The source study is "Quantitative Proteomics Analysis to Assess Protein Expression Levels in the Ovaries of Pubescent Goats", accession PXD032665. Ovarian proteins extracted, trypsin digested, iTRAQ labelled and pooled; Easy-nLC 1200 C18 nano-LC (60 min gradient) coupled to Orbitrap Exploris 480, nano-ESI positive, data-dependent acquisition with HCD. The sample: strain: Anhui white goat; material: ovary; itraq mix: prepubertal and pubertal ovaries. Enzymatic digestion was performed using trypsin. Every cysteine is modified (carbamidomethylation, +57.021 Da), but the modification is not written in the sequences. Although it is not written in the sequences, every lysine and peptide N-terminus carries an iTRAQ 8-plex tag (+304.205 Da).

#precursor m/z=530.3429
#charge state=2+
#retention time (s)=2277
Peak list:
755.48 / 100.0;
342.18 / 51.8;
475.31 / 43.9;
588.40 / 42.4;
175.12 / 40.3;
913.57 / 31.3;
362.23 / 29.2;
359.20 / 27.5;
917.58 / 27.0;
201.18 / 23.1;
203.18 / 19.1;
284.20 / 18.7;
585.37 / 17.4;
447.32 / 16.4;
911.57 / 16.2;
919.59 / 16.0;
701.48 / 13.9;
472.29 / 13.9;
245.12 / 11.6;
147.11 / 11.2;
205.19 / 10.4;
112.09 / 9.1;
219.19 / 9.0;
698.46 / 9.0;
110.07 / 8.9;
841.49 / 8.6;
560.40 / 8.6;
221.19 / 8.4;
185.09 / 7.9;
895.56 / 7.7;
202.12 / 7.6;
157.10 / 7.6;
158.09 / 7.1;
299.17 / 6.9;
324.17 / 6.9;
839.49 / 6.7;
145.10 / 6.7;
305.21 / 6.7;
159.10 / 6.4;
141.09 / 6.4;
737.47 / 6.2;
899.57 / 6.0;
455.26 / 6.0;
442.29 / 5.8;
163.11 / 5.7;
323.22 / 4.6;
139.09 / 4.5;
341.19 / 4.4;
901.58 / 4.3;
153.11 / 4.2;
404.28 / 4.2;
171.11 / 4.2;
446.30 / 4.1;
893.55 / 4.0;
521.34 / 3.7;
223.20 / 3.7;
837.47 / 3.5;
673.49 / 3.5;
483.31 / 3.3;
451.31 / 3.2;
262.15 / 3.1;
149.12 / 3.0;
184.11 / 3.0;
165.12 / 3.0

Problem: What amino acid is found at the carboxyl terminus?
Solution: Arginine, i.e. R.

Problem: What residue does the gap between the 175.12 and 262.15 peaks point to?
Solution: The distance between the peaks is 87.03, which fits the residue mass of serine (S), 87.03.

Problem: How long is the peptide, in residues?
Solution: A total of 7 residues.

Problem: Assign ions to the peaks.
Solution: 175.12 = y1 +R; 262.15 = y2 +S; 359.20 = y3 +P; 472.29 = y4 +L; 585.37 = y5 +L; 698.46 = y6 +L; 362.23 = b1 +G; 475.31 = b2 +L; 588.40 = b3 +L; 701.48 = b4 +L; 158.09 = y1-NH3; 245.12 = y2-NH3; 341.19 = y3-H2O; 342.18 = y3-NH3; 455.26 = y4-NH3; 447.32 = a2; 560.40 = a3; 673.49 = a4; 521.34 = precursor-H2O++; 157.10 = PS-CO internal; 185.09 = PS internal; 112.09 = imm(R-NH3)

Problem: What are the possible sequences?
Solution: GLLLPSR (0.99)

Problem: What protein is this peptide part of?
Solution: Tubulin-specific chaperone D (TBCD, A0A452FBF4), residues 438 to 444; number of other genes with the same peptide: 2.

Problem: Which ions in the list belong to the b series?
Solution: b1, b2, b3 and b4.

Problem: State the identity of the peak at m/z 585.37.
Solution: m/z 585.37 is assigned as y5, that is, the last 5 residues (LLPSR), charge 1+.

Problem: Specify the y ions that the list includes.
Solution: y1, y2, y3, y4, y5 and y6.